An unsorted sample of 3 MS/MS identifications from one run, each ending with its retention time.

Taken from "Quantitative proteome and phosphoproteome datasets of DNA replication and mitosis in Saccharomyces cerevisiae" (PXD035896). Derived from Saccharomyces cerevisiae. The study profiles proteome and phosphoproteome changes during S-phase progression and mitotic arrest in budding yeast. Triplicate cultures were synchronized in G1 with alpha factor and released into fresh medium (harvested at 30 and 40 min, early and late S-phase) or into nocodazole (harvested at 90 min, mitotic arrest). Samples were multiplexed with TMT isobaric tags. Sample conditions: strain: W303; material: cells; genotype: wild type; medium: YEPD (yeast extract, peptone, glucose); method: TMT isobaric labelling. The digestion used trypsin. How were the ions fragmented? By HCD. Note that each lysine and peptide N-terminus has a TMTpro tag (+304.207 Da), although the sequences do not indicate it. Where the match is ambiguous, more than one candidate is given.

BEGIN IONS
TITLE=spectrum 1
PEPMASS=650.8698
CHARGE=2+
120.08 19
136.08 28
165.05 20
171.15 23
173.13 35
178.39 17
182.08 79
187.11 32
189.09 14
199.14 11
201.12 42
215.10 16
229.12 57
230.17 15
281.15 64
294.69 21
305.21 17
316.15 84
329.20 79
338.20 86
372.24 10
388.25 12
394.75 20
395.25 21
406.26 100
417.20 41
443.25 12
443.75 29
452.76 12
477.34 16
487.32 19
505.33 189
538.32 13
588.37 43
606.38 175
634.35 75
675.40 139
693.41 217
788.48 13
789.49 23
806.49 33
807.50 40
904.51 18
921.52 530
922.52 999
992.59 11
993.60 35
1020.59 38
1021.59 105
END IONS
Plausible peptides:
1. TVTSLDVVY, firm, 99%
Peak annotations:
y1: 182.08
y2: 281.15
b1: 406.26
b2: 505.33
b3: 606.38
b4: 693.41
b5: 806.49
b6: 921.52
b7: 1020.59
b2-H2O: 487.32
b3-H2O: 588.37
b4-H2O: 675.40
b5-H2O: 788.48
a2: 477.34
a7: 992.59
VV-CO internal: 171.15
VT-CO internal: 173.13
DV-CO internal: 187.11
TS internal: 189.09
VV internal: 199.14
VT internal: 201.12
DV internal: 215.10
LD internal: 229.12
SLD internal: 316.15
TSLD internal: 417.20
imm Y: 136.08
cleaved tag: 305.21
Recorded at 41.0 min

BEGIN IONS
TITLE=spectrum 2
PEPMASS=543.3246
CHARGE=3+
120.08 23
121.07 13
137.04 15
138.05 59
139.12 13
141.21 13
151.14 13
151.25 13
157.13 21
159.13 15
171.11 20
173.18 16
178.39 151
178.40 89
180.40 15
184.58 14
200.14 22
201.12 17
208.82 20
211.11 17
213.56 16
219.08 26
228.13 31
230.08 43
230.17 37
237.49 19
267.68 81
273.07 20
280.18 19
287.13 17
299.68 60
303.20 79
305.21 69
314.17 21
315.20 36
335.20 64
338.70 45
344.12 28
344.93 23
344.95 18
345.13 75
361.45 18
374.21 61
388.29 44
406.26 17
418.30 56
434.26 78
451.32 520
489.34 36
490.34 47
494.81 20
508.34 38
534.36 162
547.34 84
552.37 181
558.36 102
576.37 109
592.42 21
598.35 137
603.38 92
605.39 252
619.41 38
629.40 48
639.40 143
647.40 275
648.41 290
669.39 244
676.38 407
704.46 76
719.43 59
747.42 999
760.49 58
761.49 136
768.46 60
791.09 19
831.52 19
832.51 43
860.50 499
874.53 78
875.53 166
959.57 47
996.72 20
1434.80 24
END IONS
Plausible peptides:
1. ELEALVAM(ox)K, firm, 99%
Peak annotations:
y1: 451.32
y2: 598.35
y2++: 299.68
y3: 669.39
y3++: 335.20
y4: 768.46
b1: 434.26
b2: 547.34
b3: 676.38
b4: 747.42
b5: 860.50
b6: 959.57
y2-CH4SO: 534.36
y2-CH4SO++: 267.68
y3-CH4SO: 605.39
y3-CH4SO++: 303.20
y4-CH4SO: 704.46
a1: 406.26
a4: 719.43
a5: 832.51
VA internal: 171.11
AM(ox) internal: 219.08
LEA internal: 314.17
cleaved tag: 305.21
Recorded at 41.4 min

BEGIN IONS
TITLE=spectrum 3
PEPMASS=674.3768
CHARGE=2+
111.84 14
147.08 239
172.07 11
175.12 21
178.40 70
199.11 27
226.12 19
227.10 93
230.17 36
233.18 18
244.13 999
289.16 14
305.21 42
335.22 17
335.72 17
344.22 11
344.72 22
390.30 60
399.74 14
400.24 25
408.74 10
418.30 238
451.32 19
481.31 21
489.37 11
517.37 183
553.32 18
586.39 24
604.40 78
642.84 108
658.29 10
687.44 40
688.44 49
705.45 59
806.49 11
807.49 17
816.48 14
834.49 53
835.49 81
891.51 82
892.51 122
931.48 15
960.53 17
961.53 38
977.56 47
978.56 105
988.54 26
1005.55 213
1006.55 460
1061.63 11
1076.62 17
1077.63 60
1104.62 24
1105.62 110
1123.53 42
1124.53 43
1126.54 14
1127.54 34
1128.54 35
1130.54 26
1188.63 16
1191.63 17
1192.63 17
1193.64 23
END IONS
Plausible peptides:
1. IVSTEGNVPQ, firm, 99%
Peak annotations:
y1: 147.08
y2: 244.13
b1: 418.30
b2: 517.37
b3: 604.40
b4: 705.45
b5: 834.49
b6: 891.51
b7: 1005.55
b8: 1104.62
y2-H2O: 226.12
y2-NH3: 227.10
b3-H2O: 586.39
b4-H2O: 687.44
b5-H2O: 816.48
a1: 390.30
a2: 489.37
a5: 806.49
a7: 977.56
a8: 1076.62
GN internal: 172.07
cleaved tag: 305.21
Recorded at 15.8 min